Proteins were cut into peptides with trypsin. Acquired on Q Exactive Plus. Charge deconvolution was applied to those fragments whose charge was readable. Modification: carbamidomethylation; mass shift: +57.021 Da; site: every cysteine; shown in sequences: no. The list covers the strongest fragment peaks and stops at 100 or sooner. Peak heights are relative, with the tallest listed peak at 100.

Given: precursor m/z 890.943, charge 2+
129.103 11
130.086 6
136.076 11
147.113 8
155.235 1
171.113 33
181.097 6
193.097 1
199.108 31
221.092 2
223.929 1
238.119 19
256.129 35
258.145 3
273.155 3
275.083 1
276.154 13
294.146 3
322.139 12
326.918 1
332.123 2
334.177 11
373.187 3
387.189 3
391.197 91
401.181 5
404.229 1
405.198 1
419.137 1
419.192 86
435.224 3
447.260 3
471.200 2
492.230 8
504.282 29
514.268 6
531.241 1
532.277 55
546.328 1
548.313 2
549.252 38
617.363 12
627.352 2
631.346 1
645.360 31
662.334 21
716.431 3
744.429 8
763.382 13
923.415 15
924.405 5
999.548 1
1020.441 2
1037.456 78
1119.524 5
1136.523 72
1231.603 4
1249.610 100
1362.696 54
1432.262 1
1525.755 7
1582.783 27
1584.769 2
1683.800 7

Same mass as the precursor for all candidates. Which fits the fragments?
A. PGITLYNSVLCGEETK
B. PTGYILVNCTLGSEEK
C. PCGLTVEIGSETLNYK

B fits best.

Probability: 99%
Interpreted peaks:
m/z 147.11: y1
m/z 276.15: y2
m/z 405.20: y3
m/z 492.23: y4
m/z 549.25: y5
m/z 662.33: y6
m/z 763.38: y7
m/z 923.42: y8
m/z 1037.46: y9
m/z 1136.52: y10
m/z 1249.61: y11
m/z 1362.70: y12
m/z 1525.76: y13
m/z 1582.78: y14
m/z 199.11: b2
m/z 256.13: b3
m/z 419.19: b4
m/z 532.28: b5
m/z 645.36: b6
m/z 744.43: b7
m/z 129.10: y1-H2O
m/z 130.09: y1-NH3
m/z 258.15: y2-H2O
m/z 387.19: y3-H2O
m/z 531.24: y5-H2O
m/z 1231.60: y11-H2O
m/z 181.10: b2-H2O
m/z 238.12: b3-H2O
m/z 401.18: b4-H2O
m/z 514.27: b5-H2O
m/z 627.35: b6-H2O
m/z 171.11: a2
m/z 391.20: a4
m/z 504.28: a5
m/z 617.36: a6
m/z 716.43: a7
m/z 193.10: GY-CO internal
m/z 221.09: GY internal
m/z 275.08: NC internal
m/z 322.14: TGY internal
m/z 334.18: GYI internal
m/z 435.22: TGYI internal
m/z 447.26: GYIL internal
m/z 136.08: imm. Y